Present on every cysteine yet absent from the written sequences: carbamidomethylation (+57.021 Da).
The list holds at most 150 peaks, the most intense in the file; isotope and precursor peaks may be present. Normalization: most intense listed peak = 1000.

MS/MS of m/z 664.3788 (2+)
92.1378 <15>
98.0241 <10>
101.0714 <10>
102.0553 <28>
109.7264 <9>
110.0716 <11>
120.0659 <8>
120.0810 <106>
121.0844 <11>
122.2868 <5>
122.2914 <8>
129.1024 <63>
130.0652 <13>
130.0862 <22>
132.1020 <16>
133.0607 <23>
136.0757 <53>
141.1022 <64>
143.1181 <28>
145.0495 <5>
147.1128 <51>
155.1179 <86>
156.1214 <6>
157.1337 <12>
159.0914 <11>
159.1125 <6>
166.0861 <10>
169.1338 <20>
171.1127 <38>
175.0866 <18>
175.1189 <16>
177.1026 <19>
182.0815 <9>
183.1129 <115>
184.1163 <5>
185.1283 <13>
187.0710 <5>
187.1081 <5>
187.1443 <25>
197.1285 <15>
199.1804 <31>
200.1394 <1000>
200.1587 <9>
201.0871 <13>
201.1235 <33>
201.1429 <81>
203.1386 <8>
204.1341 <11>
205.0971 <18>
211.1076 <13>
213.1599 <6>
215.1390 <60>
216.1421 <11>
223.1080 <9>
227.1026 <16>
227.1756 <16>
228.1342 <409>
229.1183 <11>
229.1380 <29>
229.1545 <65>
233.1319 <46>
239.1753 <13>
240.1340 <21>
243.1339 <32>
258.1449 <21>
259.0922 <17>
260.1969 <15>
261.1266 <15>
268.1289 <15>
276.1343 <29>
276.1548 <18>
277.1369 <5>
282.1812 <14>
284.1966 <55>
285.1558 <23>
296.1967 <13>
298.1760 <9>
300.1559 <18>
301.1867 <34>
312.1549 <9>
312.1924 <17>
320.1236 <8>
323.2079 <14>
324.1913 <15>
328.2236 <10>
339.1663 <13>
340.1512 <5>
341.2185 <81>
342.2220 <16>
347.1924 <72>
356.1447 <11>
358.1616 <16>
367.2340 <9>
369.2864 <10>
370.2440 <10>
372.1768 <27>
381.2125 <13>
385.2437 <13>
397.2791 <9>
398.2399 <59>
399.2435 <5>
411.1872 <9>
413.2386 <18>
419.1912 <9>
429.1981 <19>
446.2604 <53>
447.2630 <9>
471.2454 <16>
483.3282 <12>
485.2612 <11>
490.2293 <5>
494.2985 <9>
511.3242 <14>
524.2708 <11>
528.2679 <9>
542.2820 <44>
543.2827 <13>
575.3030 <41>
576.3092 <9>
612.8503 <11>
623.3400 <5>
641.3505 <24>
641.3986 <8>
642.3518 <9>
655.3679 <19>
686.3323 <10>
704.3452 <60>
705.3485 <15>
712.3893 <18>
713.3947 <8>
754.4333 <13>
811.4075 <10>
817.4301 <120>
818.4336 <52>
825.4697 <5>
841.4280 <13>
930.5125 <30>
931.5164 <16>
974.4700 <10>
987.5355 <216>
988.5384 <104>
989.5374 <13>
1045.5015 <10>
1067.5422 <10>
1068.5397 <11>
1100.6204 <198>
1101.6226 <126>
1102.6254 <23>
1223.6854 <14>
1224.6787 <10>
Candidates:
1. QVIQ[Deamidated]LEIDQLK, probability 95%
Formula: C59H102N14O20 | Calculated mass: 1326.7395 Da | Precursor error: +2.7 ppm | Explained intensity: 53% | Species: Acetomicrobium mobile | Precursor neutral mass: 1326.743 Da
What each peak is:
147.11: y1
260.20: y2
987.54: y8
1100.62: y9
228.13: b2
341.22: b3
712.39: b6
825.47: b7
129.10: y1-H2O
130.09: y1-NH3
370.24: y3-H2O
485.26: y8-H2O²⁺
211.11: b2-NH3
323.21: b3-H2O
324.19: b3-NH3
101.07: a1
200.14: a2
655.37: precursor-H2O²⁺
201.12: ID-CO internal
213.16: VI internal
215.14: IQ[Deamidated]-CO internal
229.12: ID internal
243.13: IQ[Deamidated] internal
340.15: EID-H2O internal
358.16: EID internal
372.18: Q[Deamidated]LE internal
471.25: LEID internal
102.06: Imm-E
216.14: IQ[Deamidated]-CO internal M+1
229.14: b2 M+1
342.22: b3 M+1
713.39: b6 M+1
988.54: y8 M+1
989.54: y8 M+2
1101.62: y9 M+1
1102.63: y9 M+2

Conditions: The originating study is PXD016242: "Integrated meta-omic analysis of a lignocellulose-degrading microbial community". Recorded for this sample: organism: SEM1b microbial consortium (Ruminiclostridium thermocellum, Coprothermobacter proteolyticus, Methanothermobacter thermautotrophicus and others); material: cells from culture; medium: spruce cellulose medium; time: 38 h. The peptides come from proteins digested with trypsin. Which instrument and fragmentation? Q Exactive and HCD.